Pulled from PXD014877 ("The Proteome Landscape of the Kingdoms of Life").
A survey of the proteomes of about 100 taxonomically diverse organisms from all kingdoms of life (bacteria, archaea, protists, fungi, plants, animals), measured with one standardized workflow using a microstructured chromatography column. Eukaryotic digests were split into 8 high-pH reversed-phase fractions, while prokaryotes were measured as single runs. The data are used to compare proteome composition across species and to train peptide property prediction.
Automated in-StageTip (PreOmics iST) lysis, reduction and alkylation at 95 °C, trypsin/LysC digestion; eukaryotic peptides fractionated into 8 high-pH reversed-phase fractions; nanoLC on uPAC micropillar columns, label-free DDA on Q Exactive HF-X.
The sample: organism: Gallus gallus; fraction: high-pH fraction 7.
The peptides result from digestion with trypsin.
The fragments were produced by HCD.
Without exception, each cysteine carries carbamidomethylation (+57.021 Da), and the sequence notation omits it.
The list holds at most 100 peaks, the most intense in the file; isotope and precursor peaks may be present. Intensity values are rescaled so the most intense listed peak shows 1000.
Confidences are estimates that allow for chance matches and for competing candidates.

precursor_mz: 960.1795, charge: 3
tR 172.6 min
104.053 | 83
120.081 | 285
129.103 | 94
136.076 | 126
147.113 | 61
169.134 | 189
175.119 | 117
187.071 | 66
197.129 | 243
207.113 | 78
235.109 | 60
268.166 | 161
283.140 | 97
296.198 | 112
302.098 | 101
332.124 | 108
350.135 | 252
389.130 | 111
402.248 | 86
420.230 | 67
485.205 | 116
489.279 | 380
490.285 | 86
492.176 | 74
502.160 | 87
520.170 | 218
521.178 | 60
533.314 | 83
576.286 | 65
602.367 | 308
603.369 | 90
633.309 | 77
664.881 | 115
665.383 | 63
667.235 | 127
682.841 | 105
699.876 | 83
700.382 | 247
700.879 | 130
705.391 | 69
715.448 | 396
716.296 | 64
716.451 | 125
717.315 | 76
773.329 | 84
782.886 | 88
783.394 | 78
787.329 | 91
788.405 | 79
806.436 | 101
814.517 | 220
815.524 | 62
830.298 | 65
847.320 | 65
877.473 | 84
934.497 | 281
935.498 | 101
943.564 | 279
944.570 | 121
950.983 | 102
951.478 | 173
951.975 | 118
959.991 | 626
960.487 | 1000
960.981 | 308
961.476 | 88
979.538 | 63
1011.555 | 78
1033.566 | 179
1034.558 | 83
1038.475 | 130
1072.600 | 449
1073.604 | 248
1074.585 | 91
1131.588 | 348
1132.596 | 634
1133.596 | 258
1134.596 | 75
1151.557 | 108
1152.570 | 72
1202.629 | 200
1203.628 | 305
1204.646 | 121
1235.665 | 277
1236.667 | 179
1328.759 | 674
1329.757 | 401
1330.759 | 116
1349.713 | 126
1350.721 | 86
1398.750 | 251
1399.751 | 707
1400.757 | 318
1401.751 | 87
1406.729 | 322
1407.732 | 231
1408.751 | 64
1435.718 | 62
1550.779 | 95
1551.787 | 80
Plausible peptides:
* DSEKPDTPPAINVSVPVVVGATTATSLGR (strong)
Mods: none
Elemental formula: C124H208N34O44
Precursor error: +2.9 ppm
Share of listed intensity explained: 18%
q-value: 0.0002
Neutral mass: 2877.517 Da
Ion assignments: 175.119 -> y1 | 533.314 -> y5 | 705.391 -> y7 | 806.436 -> y8 | 877.473 -> y9 | 934.497 -> y10 | 1033.566 -> y11 | 1328.759 -> y14 | 664.881 -> y14(2+) | 773.329 -> b7 | 1038.475 -> b10 | 1151.557 -> b11 | 576.286 -> b11(2+) | 633.309 -> b12(2+) | 682.841 -> b13(2+) | 1550.779 -> b15 | 665.383 -> y14(2+)+i | 935.498 -> y10+i | 1152.570 -> b11+i | 1329.757 -> y14+i | 1330.759 -> y14+2i | 1551.787 -> b15+i